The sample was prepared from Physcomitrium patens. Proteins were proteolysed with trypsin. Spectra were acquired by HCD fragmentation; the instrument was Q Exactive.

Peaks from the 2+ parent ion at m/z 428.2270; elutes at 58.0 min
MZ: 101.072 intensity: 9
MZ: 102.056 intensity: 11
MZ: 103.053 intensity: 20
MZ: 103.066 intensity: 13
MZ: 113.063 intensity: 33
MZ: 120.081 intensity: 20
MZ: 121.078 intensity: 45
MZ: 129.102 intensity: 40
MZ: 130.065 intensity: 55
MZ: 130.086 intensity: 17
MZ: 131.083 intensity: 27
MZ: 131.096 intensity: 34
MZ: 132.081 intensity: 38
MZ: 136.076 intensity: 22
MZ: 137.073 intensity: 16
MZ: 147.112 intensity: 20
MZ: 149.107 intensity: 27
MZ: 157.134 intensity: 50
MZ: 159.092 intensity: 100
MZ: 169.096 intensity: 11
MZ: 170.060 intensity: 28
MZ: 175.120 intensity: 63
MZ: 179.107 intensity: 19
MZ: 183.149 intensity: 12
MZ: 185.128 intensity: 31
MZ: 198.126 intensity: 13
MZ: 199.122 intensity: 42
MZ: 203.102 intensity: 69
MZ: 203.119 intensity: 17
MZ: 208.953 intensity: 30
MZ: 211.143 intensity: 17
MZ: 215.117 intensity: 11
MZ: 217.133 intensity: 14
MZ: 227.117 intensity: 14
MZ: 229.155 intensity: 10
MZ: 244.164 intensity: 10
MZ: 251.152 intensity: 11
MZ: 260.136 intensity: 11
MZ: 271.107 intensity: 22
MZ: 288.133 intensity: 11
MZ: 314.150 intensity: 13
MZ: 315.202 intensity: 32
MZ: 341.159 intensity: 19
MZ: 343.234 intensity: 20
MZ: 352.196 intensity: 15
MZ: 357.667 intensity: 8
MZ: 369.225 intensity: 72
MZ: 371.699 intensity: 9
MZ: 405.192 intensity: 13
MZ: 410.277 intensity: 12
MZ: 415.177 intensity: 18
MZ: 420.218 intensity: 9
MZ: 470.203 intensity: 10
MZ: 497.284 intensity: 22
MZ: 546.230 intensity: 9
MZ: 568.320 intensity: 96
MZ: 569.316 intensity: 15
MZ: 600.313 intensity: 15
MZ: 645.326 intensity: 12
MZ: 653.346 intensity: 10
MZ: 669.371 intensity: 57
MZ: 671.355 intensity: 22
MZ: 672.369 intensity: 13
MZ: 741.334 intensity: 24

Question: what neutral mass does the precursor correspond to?
854.439 Da, which is the difference m/z − 1.00728 multiplied by 2.

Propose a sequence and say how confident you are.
{"WTAQPPR": "98%"}

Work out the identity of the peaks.
imm Q = 101.072, imm W = 159.092, y1 = 175.120, a2 = 260.136, b2 = 288.133, b3-H2O = 341.159, y3-NH3 = 352.196, y3 = 369.225, b4-NH3 = 470.203, y4 = 497.284, y5 = 568.320, y6 = 669.371

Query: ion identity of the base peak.
Ion: imm W. m/z: 159.092. Corresponds to the immonium ion of tryptophan.

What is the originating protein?
eIF-4F 25 kDa subunit (LOC112283410, A9S3L2), residues 120 to 126 (other genes whose proteins hold it: 2).